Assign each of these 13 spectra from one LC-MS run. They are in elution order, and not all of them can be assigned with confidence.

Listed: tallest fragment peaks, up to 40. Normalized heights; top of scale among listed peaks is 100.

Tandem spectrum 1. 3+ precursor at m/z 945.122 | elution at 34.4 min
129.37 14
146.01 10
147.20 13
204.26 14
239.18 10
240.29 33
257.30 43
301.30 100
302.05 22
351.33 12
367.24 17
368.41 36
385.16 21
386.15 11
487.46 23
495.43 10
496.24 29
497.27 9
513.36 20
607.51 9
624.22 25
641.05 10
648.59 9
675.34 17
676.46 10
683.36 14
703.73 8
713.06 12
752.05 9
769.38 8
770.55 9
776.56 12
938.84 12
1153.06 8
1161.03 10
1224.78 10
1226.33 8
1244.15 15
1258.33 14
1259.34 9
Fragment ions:
147.20	y1 +K
204.26	y2 +G
301.30	y3 +P
487.46	y4 +W
675.34	y6 +TS
648.59	y11^2
776.56	y13^2 +QQ
1161.03	y19^2
1224.78	y20^2 +Q
257.30	b2 +QQ
385.16	b3 +Q
513.36	b4 +Q
239.18	b2-H2O
240.29	b2-NH3
367.24	b3-H2O
368.41	b3-NH3
495.43	b4-H2O
496.24	b4-NH3
769.38	b6 or b12^2
938.84	parent-H2O^3
497.27	b4-NH3 M+1
676.46	y6 M+1
Rank 1: QQQQQQQQQQQQQQQHVTSWPGK at M+1
How sure: 40%
Runners-up: QQQQQQQQQQQQ(+0.98)QQQHVTSWPGK, 5%; QQQQQQQQQQQQQQQ(+0.98)HVTSWPGK, 5%; QQQQQQQQQQQQQQ(+0.98)QHVTSWPGK, 5%; anything else, 45%

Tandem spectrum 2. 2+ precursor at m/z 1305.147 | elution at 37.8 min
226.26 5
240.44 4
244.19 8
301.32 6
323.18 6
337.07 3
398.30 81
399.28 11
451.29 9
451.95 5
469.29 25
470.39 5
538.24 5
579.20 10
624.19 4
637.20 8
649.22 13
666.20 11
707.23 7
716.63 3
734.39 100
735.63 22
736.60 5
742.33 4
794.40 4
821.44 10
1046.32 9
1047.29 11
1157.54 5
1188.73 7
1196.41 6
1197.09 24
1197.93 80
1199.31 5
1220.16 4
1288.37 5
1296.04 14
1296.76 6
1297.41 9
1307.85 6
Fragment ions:
244.19	y2 +PK
301.32	y3 +G
398.30	y4 +P
469.29	y5 +A
637.20	y7 +PA
734.39	y8 +P
821.44	y9 +S
1046.32	y12 +PGA
1197.09	y23^2
538.24	b6
666.20	b7 +Q
794.40	b8 +Q
226.26	y2-H2O
451.29	y5-H2O
1157.54	y13-NH3
649.22	b7-NH3
399.28	y4 M+1
470.39	y5 M+1
Rank 1: GGTPPQQQQQQQQQPGASPPAAPGPK at M+1
How sure: 85%
Runners-up: anything else, 15%
Monoisotopic mass: 2607.2790 Da; Share of listed intensity explained: 60%; From protein: Glutaminase kidney isoform, mitochondrial (Gls, D3Z7P3); Order taken from the database: G1-T3, P4-Q6, P15-A17, P20-A21, P25-K26

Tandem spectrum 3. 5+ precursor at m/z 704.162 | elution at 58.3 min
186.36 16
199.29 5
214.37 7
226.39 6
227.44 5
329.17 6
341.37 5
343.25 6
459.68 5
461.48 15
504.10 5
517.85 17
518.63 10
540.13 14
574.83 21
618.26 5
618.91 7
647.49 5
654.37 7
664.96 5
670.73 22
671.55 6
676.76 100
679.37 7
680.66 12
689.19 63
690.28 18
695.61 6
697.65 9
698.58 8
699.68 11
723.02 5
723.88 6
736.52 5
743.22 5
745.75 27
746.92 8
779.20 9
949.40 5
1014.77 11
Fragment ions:
341.37	y3 +PPK
540.13	y9^2
676.76	y17^3
654.37	b6
461.48	b9^2 +PVA
517.85	b10^2 +L
574.83	b11^2 +L
689.19	b13^2 +ND
745.75	b14^2 +I
Rank 1: KPGYHAPVALLNDIPQSTEQYDPFAEHRPPK at M+1
How sure: 30%
Runners-up: anything else, 70%

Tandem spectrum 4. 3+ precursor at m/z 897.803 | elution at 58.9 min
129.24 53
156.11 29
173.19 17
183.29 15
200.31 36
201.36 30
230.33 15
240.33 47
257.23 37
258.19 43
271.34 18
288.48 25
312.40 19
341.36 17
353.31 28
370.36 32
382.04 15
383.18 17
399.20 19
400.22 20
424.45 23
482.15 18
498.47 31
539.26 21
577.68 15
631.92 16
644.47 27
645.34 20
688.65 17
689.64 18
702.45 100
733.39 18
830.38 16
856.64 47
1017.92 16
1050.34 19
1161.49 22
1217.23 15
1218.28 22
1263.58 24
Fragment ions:
288.48	y2 +LR
644.47	y6
856.64	y8 +PD
1217.23	y22^2
258.19	b2 +EQ
1161.49	b10
271.34	y2-NH3
341.36	y3-H2O
353.31	b3-H2O
702.45	b12-H2O^2
230.33	a2
Rank 1: EQLAQQQVHVEMDVAKPDLTAALR at M+1
How sure: 75%
Runners-up: anything else, 25%

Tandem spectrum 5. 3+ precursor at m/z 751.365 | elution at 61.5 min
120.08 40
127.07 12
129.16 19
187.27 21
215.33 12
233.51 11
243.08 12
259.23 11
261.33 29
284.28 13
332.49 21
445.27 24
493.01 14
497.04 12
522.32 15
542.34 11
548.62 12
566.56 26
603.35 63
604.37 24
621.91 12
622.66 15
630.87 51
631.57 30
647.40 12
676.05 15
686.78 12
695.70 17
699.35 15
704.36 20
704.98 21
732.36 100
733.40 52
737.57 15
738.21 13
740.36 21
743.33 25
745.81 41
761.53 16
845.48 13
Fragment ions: -
Rank 1: unidentified

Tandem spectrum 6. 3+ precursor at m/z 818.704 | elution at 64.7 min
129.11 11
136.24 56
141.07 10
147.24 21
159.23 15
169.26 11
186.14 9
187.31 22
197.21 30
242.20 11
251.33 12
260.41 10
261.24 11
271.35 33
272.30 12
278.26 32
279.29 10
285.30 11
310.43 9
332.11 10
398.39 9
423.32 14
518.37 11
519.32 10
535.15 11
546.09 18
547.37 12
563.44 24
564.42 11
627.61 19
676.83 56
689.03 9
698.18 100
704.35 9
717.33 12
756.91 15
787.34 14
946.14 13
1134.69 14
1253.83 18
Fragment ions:
147.24	y1 +K
260.41	y2 +L
423.32	y3 +Y
946.14	y15^2
187.31	b2 +GE
563.44	b5 +YNV
169.26	b2-H2O
332.11	b3-H2O
159.23	a2
136.24	imm. Y
564.42	b5 M+1
Rank 1: GEYNVYSTFQSHEPEFDYLK at M+1
How sure: 75%
Runners-up: anything else, 25%

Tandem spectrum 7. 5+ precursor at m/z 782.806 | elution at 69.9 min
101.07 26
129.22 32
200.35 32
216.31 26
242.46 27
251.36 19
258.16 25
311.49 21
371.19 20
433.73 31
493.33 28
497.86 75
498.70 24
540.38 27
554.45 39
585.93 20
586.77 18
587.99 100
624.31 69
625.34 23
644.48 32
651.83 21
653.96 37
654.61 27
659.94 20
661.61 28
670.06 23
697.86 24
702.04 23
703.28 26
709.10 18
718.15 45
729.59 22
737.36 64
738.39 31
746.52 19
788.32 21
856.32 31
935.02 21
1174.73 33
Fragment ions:
644.48	y6
856.32	y8 +PD
585.93	y11^2 +VSK
659.94	y18^3
788.32	y21^3 +QEQ
935.02	y25^3
251.36	b2 +LH
624.31	b5 +DEE
737.36	b6 +I
497.86	b8^2 +QE
554.45	b9^2 +L
653.96	b11^2 +QA
718.15	b12^2 +Q
625.34	b5 M+1
738.39	b6 M+1
Rank 1: LHDEEIQELQAQIQEQHVQIDVDVSKPDLTAALR at M+1
How sure: 65%
Runners-up: LHDEEIQELQAQ(+0.98)IQEQHVQIDVDVSKPDLTAALR, 5%; anything else, 30%

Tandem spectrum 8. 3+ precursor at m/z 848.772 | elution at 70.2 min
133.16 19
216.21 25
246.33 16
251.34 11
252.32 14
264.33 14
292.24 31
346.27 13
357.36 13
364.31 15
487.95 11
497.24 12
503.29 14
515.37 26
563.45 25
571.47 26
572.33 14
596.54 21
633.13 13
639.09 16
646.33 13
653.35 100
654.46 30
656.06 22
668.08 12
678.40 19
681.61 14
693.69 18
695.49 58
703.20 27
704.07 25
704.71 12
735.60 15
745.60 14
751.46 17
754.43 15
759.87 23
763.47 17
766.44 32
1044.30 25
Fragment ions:
346.27	y3 +NGR
653.35	y6 +GSY
766.44	y7 +L
251.34	b2 +LH
364.31	b3 +I
563.45	b5 +AQ
678.40	b6 +D
639.09	b11^2
695.49	b12^2 +L
759.87	b13^2 +Q
763.47	a7
654.46	y6 M+1
Rank 1: LHIAQDINQENLQLFLGSYNGR at M+1
How sure: 75%
Runners-up: anything else, 25%

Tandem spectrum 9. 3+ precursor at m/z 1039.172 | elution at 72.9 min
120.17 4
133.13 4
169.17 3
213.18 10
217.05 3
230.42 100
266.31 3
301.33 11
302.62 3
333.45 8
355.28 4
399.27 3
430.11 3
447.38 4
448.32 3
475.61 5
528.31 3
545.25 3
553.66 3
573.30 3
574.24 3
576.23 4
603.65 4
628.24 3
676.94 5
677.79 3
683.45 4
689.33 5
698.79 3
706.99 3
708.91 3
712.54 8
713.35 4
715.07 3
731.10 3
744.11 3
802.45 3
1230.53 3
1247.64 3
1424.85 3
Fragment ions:
133.13	y1 +N
230.42	y2 +P
301.33	y3 +A
802.45	y8
213.18	y2-NH3
Rank 1: FGEAATMEGIGAIGGTPPAFNRPAPGAEFAPN
How sure: 60%
Runners-up: anything else, 40%

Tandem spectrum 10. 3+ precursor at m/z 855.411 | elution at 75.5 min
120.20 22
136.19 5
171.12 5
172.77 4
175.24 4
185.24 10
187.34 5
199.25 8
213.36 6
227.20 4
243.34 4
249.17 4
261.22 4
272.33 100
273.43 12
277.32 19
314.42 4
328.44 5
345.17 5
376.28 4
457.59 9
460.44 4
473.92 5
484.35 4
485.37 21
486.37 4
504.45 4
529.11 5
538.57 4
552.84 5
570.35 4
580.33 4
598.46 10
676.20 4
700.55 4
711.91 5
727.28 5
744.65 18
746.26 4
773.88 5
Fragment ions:
175.24	y1 +R
272.33	y2 +P
484.35	y4 +PD
744.65	y6 +PY
227.20	b2 +EP
485.37	b4-H2O
598.46	b5-H2O
199.25	a2
120.20	imm. F
136.19	imm. Y
486.37	b4-H2O M+1
Rank 1: EPFELEAFYTNLHEVPYPDPR at M+1
How sure: 35%
Runners-up: anything else, 65%

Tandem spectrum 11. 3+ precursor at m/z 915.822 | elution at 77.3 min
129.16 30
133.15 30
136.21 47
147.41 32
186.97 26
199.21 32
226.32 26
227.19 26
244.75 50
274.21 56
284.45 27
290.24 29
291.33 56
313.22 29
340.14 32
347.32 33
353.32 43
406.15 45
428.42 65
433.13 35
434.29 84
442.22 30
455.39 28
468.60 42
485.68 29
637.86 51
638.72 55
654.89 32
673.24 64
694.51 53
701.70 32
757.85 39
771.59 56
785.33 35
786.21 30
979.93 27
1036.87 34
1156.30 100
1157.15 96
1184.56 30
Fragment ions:
147.41	y1 +K
979.93	y18^2
1036.87	y19^2 +L
1156.30	y22^2 +PAA
771.59	y22^3
274.21	b3 +SGE
434.29	b4 +C(+57.02)
673.24	b7 +PAA
129.16	y1-H2O
Rank 1: SGEC(+57.02)PAALVGGINLLLKPNTSVQFMK at M+1
How sure: 30%
Runners-up: anything else, 70%

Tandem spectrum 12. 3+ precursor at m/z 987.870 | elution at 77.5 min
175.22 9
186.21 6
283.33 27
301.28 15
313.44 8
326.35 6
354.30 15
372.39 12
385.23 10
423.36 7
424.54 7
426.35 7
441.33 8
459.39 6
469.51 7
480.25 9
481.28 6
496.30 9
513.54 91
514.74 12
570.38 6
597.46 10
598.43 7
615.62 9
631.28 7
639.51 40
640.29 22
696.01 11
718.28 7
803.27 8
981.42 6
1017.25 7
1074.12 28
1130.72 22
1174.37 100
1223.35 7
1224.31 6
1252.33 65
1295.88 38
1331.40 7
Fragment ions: -
Rank 1: no reliable match

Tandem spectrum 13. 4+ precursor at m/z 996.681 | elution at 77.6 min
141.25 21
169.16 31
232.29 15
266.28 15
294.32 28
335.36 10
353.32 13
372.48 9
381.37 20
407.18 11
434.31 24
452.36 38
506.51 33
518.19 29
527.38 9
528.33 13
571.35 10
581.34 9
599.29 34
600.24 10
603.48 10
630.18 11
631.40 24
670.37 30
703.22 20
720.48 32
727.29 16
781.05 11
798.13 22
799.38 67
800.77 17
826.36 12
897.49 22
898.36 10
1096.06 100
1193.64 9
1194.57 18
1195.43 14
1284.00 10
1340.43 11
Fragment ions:
720.48	y6
1340.43	y24^2
518.19	b4
631.40	b5 +L
506.51	y4-H2O
232.29	a2
Rank 1: C(+57.02)VEELPEWNFDGSSTFQSEGSNSDM(+15.99)YLHPVAMFR at M+1
How sure: 20%
Runners-up: C(+57.02)VEELPEWNFDGSSTFQSEGSN(+0.98)SDM(+15.99)YLHPVAMFR, 10%; anything else, 70%

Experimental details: Organisms in this study: Homo sapiens and Mus musculus. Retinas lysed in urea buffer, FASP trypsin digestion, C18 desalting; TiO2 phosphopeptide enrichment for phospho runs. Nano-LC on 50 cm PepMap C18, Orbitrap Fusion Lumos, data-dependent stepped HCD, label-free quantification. Sample conditions: genotype: Abca4-/-Rdh8-/- double knockout; material: retina. Peptides were produced with trypsin as the protease. Spectra were acquired by HCD fragmentation; the instrument was Orbitrap Fusion Lumos. Fragment tolerance: 0.5 m/z.